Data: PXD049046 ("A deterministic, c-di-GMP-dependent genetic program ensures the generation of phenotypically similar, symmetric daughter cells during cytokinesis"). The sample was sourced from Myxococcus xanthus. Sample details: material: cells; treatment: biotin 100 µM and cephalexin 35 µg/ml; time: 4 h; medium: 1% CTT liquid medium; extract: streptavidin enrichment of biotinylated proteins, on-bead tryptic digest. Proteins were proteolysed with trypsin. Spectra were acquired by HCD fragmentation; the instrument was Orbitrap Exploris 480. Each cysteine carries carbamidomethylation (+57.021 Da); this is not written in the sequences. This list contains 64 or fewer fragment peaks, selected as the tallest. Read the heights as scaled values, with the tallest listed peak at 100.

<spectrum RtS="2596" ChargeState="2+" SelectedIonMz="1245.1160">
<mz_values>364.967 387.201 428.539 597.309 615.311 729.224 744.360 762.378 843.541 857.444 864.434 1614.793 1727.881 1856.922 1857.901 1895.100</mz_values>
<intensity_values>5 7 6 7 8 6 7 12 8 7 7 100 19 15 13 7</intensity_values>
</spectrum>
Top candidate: EVGFTVELPDDEAEDLITEVLR 0.60
Annotated peaks:
m/z 1614.793: y14
m/z 1727.881: y15
m/z 1856.922: y16
m/z 762.378: b7
m/z 843.541: y7
m/z 615.311: b6-H2O
m/z 864.434: y15++
m/z 744.360: b7-H2O
m/z 857.444: b8-H2O